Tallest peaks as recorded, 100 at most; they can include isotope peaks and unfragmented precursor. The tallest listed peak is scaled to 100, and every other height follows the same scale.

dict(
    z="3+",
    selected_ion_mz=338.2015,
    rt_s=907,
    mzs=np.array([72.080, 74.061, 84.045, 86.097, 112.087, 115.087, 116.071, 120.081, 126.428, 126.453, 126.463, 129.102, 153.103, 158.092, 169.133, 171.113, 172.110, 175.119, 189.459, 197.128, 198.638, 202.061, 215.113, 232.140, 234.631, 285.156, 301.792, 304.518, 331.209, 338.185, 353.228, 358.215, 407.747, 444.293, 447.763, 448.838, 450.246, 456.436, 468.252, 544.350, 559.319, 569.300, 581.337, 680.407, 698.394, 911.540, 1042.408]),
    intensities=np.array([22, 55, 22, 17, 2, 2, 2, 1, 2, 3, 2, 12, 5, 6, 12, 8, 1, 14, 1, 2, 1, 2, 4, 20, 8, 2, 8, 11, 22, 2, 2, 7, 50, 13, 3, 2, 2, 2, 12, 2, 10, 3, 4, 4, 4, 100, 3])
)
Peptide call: TPVRDIVGR - 99%
Modified residues: none
Molecular formula: C43H77N15O13
Backbone bonds with an ion: 8 of 8
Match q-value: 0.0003
Source protein: FAD dependent oxidoreductase domain-containing protein (SMACR_02862, A0A8S8ZS38)
Location: 322-330
Protein's organism: Sordaria macrospora
Observed mass: 1011.583 Da
Specificity: one end was not made by the enzyme
Matched peaks: 175.119 (y1 +R); 232.140 (y2 +G); 331.209 (y3 +V); 444.293 (y4 +I); 559.319 (y5 +D); 358.215 (y6 2+ +R); 407.747 (y7 2+ +V); 911.540 (y8 +P); 304.518 (y8 3+); 569.300 (b5); 285.156 (b5 2+); 158.092 (y1-NH3); 215.113 (y2-NH3); 698.394 (y6-NH3); 447.763 (y8-NH3 2+); 74.061 (a1); 171.113 (a2); 169.133 (internal PV-CO); 197.128 (internal PV); 353.228 (internal PVR); 468.252 (internal PVRD); 581.337 (internal PVRDI); 680.407 (internal PVRDIV); 72.080 (imm V); 86.097 (imm L/I); 112.087 (imm R-NH3)

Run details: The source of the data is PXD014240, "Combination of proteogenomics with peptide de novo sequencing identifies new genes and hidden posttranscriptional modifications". The sample is from Sordaria macrospora. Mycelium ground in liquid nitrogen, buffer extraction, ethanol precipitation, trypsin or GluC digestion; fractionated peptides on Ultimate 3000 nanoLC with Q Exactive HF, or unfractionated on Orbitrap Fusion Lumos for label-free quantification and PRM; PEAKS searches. The sample: strain: R19027 (wild type); genotype: wild type; genome: PRJNA391581; material: mycelium; time: 7 days; medium: BMM liquid medium; method: trypsin digestion, pH 8. Proteins were cut into peptides with trypsin.